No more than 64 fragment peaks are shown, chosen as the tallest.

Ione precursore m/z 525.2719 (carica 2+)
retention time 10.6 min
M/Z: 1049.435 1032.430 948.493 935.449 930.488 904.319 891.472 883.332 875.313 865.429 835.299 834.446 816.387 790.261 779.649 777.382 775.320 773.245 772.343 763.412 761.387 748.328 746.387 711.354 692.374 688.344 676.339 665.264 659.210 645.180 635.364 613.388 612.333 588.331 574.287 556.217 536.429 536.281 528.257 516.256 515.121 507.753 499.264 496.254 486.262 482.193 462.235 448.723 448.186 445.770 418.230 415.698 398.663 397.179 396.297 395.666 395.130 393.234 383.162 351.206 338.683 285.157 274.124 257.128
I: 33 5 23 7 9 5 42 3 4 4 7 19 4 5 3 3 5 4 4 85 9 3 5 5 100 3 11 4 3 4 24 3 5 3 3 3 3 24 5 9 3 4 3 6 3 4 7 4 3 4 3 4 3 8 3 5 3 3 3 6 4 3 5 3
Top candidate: TGGAAGVGQGFK
Est. probability: 99%
Elemental formula: C45H72N14O15 | Calculated mass: 1048.5302 Da | Precursor error: -0.9 ppm | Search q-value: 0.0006 | Measured neutral mass: 1048.529 Da | Order not shown by the fragments: G6-V7, G8-Q9, G10-K12
Labelled peaks: int. VGQ (285.157) | y3 (351.206) | y4-NH3 (462.235) | b7-H2O (496.254) | y5 (536.281) | y7 (692.374) | y8-NH3 (746.387) | y8 (763.412) | y9 (834.446) | y10 (891.472) | y11 (948.493)

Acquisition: The sample was obtained from Phytophthora nicotianae. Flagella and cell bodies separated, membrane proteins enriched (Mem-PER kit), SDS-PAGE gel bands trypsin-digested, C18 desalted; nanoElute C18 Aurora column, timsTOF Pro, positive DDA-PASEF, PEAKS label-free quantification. Recorded for this sample: material: zoospore cell body membrane fraction; time: zoospore stage; medium: V8 liquid medium, then 2% water agar for 7 days, zoospores released in water; extract: membrane-enriched (Mem-PER), SDS-PAGE gel band in-gel tryptic digest. Proteolysis: trypsin. What were the spectra measured on? timsTOF Pro.